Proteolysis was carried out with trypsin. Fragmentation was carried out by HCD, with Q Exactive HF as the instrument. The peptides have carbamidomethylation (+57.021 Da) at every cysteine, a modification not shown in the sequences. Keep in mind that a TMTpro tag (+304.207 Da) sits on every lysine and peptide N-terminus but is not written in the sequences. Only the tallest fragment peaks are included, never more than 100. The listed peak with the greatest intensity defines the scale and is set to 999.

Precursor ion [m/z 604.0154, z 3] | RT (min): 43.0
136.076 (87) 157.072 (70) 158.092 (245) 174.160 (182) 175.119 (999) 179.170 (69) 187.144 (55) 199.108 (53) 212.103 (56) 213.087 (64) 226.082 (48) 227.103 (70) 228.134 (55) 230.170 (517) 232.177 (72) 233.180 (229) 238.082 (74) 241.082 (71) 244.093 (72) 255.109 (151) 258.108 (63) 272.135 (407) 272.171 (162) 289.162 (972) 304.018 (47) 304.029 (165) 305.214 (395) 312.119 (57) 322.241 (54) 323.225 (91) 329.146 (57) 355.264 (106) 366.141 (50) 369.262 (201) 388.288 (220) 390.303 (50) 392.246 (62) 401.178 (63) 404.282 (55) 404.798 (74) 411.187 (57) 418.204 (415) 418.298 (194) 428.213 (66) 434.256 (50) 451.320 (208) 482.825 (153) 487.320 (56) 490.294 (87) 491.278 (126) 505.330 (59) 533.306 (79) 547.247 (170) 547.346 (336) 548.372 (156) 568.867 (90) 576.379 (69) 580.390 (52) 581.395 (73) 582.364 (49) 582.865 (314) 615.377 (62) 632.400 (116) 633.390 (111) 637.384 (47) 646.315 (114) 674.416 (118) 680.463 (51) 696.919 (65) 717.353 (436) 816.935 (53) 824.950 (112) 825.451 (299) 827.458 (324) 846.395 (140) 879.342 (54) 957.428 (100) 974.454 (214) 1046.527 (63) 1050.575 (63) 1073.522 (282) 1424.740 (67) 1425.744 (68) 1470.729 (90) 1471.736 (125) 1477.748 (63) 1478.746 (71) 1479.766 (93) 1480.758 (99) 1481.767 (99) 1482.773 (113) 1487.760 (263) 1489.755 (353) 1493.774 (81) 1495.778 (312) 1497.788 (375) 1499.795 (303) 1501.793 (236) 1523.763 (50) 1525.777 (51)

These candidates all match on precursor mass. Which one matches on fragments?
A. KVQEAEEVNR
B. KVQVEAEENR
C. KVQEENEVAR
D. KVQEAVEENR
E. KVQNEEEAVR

Candidate D: KVQEAVEENR.

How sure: 99%
Explained peaks: y1-NH3 (158.092); y1 (175.119); y2-NH3 (272.135); y2 (289.162); whole tag (305.214); internal QEA (329.146); b1++ (369.262); y3-NH3 (401.178); y3 (418.204); internal VQEA (428.213); b3++ (482.825); y4 (547.247); b4++ (547.346); b5++ (582.865); b6++ (632.400); y5 (646.315); b7++ (696.919); y6 (717.353); y7 (846.395); y8-NH3 (957.428); y8 (974.454); y9 (1073.522)